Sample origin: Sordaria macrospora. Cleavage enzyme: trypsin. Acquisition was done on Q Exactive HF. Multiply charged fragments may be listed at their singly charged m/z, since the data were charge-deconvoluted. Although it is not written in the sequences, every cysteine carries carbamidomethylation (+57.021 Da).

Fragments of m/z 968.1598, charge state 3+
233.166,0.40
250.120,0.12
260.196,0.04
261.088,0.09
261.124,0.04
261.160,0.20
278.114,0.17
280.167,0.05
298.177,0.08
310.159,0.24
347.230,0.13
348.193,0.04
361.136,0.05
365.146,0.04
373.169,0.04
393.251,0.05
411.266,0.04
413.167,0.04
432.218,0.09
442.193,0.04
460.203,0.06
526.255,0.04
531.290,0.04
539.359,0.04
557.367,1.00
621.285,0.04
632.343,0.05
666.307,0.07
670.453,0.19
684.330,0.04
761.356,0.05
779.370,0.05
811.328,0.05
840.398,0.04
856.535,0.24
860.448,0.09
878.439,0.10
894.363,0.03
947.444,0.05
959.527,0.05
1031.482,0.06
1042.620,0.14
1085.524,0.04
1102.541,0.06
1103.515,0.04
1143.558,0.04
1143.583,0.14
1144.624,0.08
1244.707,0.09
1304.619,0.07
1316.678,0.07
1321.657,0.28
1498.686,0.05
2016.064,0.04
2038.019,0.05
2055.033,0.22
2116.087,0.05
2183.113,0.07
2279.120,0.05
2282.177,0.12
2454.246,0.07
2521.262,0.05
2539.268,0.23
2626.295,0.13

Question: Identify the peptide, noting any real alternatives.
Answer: FLSTGDVKPEDDK[Biotin]TTWWIPLSLK
Reliability: probable, 90%

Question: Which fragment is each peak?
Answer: a2 233.166 | y2 260.196 | b2 261.160 | int(PLS-H2O) 280.167 | int(PLS) 298.177 | y3 347.230 | b3 348.193 | int(STGD) 361.136 | int(WW) 373.169 | y5-H2O 539.359 | y5 557.367 | b6 621.285 | y6 670.453 | int(PEDDK[Biotin]) 811.328 | y7 856.535 | y8 1042.620 | y10 1244.707 | b12 1304.619 | y21 2+ 1321.657 | y15-NH3 2038.019 | y15 2055.033 | y16 2183.113 | y17 2282.177 | y19 2454.246 | b20-NH3 2539.268 | b21-NH3 2626.295

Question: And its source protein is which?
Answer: Leukotriene A-4 hydrolase homolog (SMACR_09169, A0A8S9A0X3), residues 627 to 649.

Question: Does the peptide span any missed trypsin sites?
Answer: Missed cleavages: none.